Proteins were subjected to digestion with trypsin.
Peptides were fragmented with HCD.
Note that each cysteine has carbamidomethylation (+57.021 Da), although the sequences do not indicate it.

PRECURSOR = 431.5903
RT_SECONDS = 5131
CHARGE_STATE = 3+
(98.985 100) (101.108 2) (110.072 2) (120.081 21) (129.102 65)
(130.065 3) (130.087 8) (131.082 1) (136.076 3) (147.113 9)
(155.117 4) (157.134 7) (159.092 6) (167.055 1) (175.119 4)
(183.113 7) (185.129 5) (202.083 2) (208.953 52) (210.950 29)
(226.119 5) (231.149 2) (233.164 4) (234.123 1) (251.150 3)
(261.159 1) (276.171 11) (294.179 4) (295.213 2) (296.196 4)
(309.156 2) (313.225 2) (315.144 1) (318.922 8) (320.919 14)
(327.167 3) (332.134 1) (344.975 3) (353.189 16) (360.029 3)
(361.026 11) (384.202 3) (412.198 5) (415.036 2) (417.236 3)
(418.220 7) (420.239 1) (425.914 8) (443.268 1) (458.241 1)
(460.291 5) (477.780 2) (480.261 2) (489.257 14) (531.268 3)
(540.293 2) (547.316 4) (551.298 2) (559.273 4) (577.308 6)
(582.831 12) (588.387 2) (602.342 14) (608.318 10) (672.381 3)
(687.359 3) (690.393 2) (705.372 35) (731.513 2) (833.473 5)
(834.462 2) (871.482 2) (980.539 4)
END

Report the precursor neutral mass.
In daltons, 1291.749, from (m/z − 1.00728) × 3.

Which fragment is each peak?
147.11 y1 +K, 294.18 y2 +F, 480.26 y3 +W, 551.30 y4 +A, 608.32 y5 +G, 705.37 y6 +P, 353.19 y6^2, 833.47 y7 +K, 417.24 y7^2, 980.54 y8 +F, 547.32 y9^2 +L, 582.83 y10^2 +A, 313.23 b3 +KAL, 460.29 b4 +F, 588.39 b5 +K, 129.10 y1-H2O, 130.09 y1-NH3, 276.17 y2-H2O, 183.11 b2-NH3, 295.21 b3-H2O, 296.20 b3-NH3, 443.27 b4-NH3, 101.11 a1, 425.91 prec-NH3^3, 226.12 internal-PGA, 315.14 internal-GAW, 412.20 internal-PGAW, 120.08 imm. F, 159.09 imm. W

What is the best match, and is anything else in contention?
KALFKPGAWFK
Conf.: 99%
Close rivals: n/a

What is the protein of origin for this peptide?
Bystin (BYSL, Q13895), residues 278 to 288.

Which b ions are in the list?
b3, b4 and b5.